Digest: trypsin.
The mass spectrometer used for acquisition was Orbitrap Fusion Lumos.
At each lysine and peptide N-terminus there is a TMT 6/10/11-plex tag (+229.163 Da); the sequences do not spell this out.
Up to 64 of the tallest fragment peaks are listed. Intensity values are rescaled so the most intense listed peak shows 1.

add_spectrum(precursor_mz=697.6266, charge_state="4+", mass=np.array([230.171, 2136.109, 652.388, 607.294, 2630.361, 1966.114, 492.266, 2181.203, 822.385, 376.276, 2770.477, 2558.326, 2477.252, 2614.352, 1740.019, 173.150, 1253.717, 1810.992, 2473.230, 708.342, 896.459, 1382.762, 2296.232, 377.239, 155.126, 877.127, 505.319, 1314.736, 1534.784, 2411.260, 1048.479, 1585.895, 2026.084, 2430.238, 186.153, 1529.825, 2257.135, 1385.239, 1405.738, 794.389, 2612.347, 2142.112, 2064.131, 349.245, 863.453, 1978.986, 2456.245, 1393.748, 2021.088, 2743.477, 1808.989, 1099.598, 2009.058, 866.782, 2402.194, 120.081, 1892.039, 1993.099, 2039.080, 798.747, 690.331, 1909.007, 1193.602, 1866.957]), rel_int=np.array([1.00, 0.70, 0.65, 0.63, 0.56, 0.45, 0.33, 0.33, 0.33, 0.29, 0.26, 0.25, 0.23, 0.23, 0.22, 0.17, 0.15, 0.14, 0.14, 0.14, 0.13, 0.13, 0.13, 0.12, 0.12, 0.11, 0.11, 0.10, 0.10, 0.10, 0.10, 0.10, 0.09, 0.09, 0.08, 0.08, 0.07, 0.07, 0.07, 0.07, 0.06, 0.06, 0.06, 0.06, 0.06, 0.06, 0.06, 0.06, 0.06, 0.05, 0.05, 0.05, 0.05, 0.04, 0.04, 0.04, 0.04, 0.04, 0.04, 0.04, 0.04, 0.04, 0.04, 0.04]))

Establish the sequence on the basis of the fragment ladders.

The precursor sits at m/z 697.6266 with charge 4+, so the neutral mass is 2786.477 Da.

y series, read from the C-terminus, beginning at water plus a proton (19.018):
y1 376.276: +357.258 = K(+229.16)
y2 505.319: +129.043 = E
y3 652.388: +147.069 = F
y5 896.459: +244.071 = a gap (could be D + E, or M(+15.99) + P, in either order)
y6 1253.717: +357.258 = K(+229.16)
y7 1382.762: +129.045 = E
y8 1740.019: +357.257 = K(+229.16)
y10 1966.114: +226.095 = a gap (could be E + P, in either order)
y12 2181.203: +215.089 = a gap (could be N + T, or Q + S, in either order)
y13 2296.232: +115.029 = D
y14 2411.260: +115.028 = D
The whole peptide (MH+) lies 376.22 above the last y ion, matching F with the terminal +229.16

b ions in order from the N-terminus, measured from a proton (1.007):
b1 377.239: +376.232 = F with the terminal +229.16
b2 492.266: +115.027 = D
b3 607.294: +115.028 = D
b4 708.342: +101.048 = T
b5 822.385: +114.043 = N
b7 1048.479: +226.094 = a gap (could be E + P, in either order)
b8 1405.738: +357.259 = K(+229.16)
b9 1534.784: +129.046 = E
b10 1892.039: +357.255 = K(+229.16)
b11 2021.088: +129.049 = E
b12 2136.109: +115.021 = D
From the last b ion up to MH+ less water: 633.37 = a stretch that the mass alone does not identify

These steps get as far as FDDTN[226.094]KEKEDFEK, leaving the gaps open.

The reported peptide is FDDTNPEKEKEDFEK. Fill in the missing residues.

- PE: calculated 226.095, observed 226.094
Peptide mass: 2786.479 Da (calculated).

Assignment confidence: 0.99
Explained peaks: 376.276 (y1) | 505.319 (y2) | 652.388 (y3) | 896.459 (y5) | 1253.717 (y6) | 1382.762 (y7) | 1740.019 (y8) | 1966.114 (y10) | 2181.203 (y12) | 2296.232 (y13) | 2411.260 (y14) | 377.239 (b1) | 492.266 (b2) | 607.294 (b3) | 708.342 (b4) | 822.385 (b5) | 1048.479 (b7) | 1405.738 (b8) | 1534.784 (b9) | 1892.039 (b10) | 2021.088 (b11) | 2136.109 (b12) | 690.331 (b4-H2O) | 349.245 (a1) | 794.389 (a5) | 1993.099 (a11) | 120.081 (Imm-F) | 230.171 (cleaved tag)